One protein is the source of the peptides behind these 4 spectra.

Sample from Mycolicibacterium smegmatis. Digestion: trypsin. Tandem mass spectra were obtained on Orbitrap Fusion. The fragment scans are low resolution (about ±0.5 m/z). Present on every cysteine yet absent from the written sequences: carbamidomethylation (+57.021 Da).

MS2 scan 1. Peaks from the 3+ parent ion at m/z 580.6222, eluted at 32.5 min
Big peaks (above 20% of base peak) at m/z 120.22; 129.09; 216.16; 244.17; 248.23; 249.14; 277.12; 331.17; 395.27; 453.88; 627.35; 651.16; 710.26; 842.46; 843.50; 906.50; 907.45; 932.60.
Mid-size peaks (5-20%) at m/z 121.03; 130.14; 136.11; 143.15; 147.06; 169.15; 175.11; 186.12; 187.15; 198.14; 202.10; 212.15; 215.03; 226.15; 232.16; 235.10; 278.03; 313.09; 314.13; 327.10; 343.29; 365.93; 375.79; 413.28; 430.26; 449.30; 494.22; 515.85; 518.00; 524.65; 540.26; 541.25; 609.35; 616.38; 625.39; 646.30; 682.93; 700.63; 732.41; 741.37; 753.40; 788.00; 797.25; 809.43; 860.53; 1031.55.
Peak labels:
y1 +K 147.06
y2 +T 248.23
y3 +M[Oxidation] 395.27
y3²⁺ 198.14
y4 +V 494.22
y6 +SE 710.26
y7 +V 809.43
y8 +P 906.50
y8²⁺ 453.88
y9²⁺ +K 518.00
y11²⁺ +QS 625.39
y12²⁺ +D 682.93
y13²⁺ +V 732.41
b2 +FE 277.12
b9²⁺ 515.85
y1-H2O 129.09
a2 249.14
y14²⁺ or b14²⁺ 797.25
imm(F) 120.22
y8 M+1 907.45
Shortlist: {"FEVDQSKPVSEVM[Oxidation]TK": 0.99}

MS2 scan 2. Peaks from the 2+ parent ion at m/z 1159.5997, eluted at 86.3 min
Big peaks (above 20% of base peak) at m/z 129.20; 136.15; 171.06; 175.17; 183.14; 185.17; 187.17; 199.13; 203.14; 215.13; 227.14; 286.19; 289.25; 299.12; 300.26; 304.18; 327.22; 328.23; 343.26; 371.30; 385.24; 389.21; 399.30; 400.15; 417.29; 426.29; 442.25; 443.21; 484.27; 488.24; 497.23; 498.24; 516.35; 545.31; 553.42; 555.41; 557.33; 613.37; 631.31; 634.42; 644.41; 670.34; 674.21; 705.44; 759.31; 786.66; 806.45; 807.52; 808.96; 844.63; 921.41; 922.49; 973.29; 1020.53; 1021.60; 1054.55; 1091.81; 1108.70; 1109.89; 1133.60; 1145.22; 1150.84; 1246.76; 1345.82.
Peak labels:
y2 +NR 289.25
y3 +H 426.29
y4 +A 497.23
y5 +H 634.42
y6 +A 705.44
y7 +T 806.45
y8 +D 921.41
y9 +V 1020.53
y10 +I 1133.60
y11 +L 1246.76
y12 +V 1345.82
y15²⁺ +GVD 808.96
y16²⁺ +A 844.63
b2 +AM 203.14
b3 +T 304.18
b4 +L 417.29
b5 +V 516.35
b6 +D 631.31
b8 +AG 759.31
b2-H2O 185.17
b3-H2O 286.19
b6-H2O 613.37
b11-H2O 1054.55
y1 or a2 175.17
precursor-H2O²⁺ 1150.84
y7 M+1 807.52
y8 M+1 922.49
y9 M+1 1021.60
Shortlist: {"AMTLVDAGVDVLIVDTAHAHNR": 0.99}

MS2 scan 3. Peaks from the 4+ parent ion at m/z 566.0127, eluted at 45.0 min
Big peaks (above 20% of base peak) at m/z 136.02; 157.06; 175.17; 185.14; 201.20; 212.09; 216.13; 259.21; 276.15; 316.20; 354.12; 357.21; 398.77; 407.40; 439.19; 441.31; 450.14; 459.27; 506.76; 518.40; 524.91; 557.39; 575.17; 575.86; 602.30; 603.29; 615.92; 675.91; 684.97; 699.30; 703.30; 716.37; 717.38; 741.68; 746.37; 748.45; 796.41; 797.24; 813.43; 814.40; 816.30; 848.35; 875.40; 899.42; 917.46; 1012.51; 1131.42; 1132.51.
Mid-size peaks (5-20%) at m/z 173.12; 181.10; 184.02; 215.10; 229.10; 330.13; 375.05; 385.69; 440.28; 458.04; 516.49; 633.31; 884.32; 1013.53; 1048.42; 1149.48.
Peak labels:
y1 +R 175.17
y2 +T 276.15
y3 +Y 439.19
y4 +Y 602.30
y5 +N 716.37
y6 +P 813.43
y6²⁺ 407.40
y7 +A 884.32
y8 +E 1013.53
b3 +ESH 354.12
b6 +PHD 703.30
b7 +I 816.30
b8 +T 917.46
b8²⁺ 459.27
b9 +M 1048.42
b9²⁺ 524.91
b10 +T 1149.48
b10²⁺ 575.17
y1-H2O 157.06
y2-NH3 259.21
y5-NH3 699.30
b8-H2O 899.42
b11-H2O²⁺ 615.92
imm(Y) 136.02
y3 M+1 440.28
y4 M+1 603.29
y5 M+1 717.38
y6 M+1 814.40
Shortlist: {"ESHPHDITMTVEAPNYYTR": 0.99}

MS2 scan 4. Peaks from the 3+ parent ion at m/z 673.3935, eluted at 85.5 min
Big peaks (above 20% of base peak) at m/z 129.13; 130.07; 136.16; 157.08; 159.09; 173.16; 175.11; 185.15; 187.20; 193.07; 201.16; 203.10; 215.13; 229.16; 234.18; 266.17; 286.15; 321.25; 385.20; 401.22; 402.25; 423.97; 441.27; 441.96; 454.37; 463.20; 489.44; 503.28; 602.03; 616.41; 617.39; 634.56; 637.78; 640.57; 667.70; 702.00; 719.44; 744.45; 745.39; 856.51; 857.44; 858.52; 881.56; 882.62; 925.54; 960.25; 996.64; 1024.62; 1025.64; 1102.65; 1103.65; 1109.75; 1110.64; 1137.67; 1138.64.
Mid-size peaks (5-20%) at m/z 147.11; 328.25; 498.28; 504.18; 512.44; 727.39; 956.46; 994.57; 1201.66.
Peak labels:
y1 +R 175.11
y4 +GGL 402.25
y5 +T 503.28
y6 +L 616.41
y7 +Q 744.45
y8 +H 881.56
y8²⁺ 441.27
y9 +I 994.57
y9²⁺ 498.28
y18²⁺ 960.25
y18³⁺ 640.57
b9 925.54
b9²⁺ 463.20
b10 +V 1024.62
b11 +I 1137.67
b12²⁺ +H 637.78
b13²⁺ +Q 702.00
y1-H2O 157.08
y4-NH3 385.20
y7-NH3 727.39
precursor-H2O³⁺ 667.70
y6 M+1 617.39
y7 M+1 745.39
y8 M+1 882.62
b10 M+1 1025.64
b11 M+1 1138.64
Shortlist: {"VPFRGPLGTVIHQLTGGLR": 0.99}

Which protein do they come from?
Inosine-5'-monophosphate dehydrogenase (guaB, I7G4D6).

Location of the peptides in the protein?
FEVDQSKPVSEVMTK (212-226), AMTLVDAGVDVLIVDTAHAHNR (304-325), VPFRGPLGTVIHQLTGGLR (499-517), ESHPHDITMTVEAPNYYTR (546-564).

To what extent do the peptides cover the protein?
They cover 75 of 564 residues (13%).